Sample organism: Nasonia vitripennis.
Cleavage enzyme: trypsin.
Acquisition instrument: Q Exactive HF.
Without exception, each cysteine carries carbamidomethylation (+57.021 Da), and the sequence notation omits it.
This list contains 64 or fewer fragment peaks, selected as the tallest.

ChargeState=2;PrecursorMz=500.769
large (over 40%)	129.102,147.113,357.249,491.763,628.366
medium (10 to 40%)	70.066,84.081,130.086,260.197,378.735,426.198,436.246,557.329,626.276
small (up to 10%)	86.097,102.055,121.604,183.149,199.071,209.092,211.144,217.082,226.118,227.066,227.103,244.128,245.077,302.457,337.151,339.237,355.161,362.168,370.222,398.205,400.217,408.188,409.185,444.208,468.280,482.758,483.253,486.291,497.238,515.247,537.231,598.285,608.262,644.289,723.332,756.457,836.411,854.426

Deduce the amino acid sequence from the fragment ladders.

With a charge of 2+, the precursor at m/z 500.769 amounts to 999.523 Da as a neutral molecule.

With water plus a proton (19.018) as the starting point, the y ladder from the C-terminus reads:
y1 147.113: +128.095 = K
y2 260.197: +113.084 = L/I
y3 357.249: +97.052 = P
y4 486.291: +129.042 = E
y5 557.329: +71.038 = A
y6 628.366: +71.037 = A
y7 756.457: +128.091 = K
The last y ion falls 244.07 short of MH+, which corresponds to a gap that could be D + E, or M(+15.99) + P

b series, read from the N-terminus, beginning at a proton (1.007):
b2 245.077: +244.070 = a gap that could be D + E, or M(+15.99) + P
b4 444.208: +199.131 = a gap that could be A + K
b5 515.247: +71.039 = A
b6 644.289: +129.042 = E
b8 854.426: +210.137 = a gap that could be L/I + P
Interval from the last b ion to the full peptide (MH+ less H2O): 128.09 = K

Putting the steps together: <gap 244.070>KAAEPLK. This is not a full sequence. Read L as L or I.

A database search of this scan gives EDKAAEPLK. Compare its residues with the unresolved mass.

244.070 = ED (calculated 244.070)
The peptide's calculated mass is 999.524 Da.

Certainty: 99%
Fragment annotation: immonium P at 70.07, immonium K-NH3 at 84.08, immonium L/I at 86.10, a1 at 102.06, y1-H2O at 129.10, y1-NH3 at 130.09, y1 at 147.11, int(PL-CO) at 183.15, int(EP-H2O) at 209.09, int(PL) at 211.14, a2 at 217.08, b2-H2O at 227.07, int(EP) at 227.10, int(DK) at 244.13, b2 at 245.08, y2 at 260.20, y3-H2O at 339.24, b3-H2O at 355.16, y3 at 357.25, b7-H2O(2+) at 362.17, y7-NH3(2+) at 370.22, y7(2+) at 378.74, int(KAAE) at 400.22, b4-H2O at 426.20, y8(2+) at 436.25, b4 at 444.21, y4-H2O at 468.28, y4 at 486.29, precursor-H2O(2+) at 491.76, b5-H2O at 497.24, b5 at 515.25, y5 at 557.33, b6-H2O at 626.28, y6 at 628.37, b6 at 644.29, b7-H2O at 723.33, y7 at 756.46, b8-H2O at 836.41, b8 at 854.43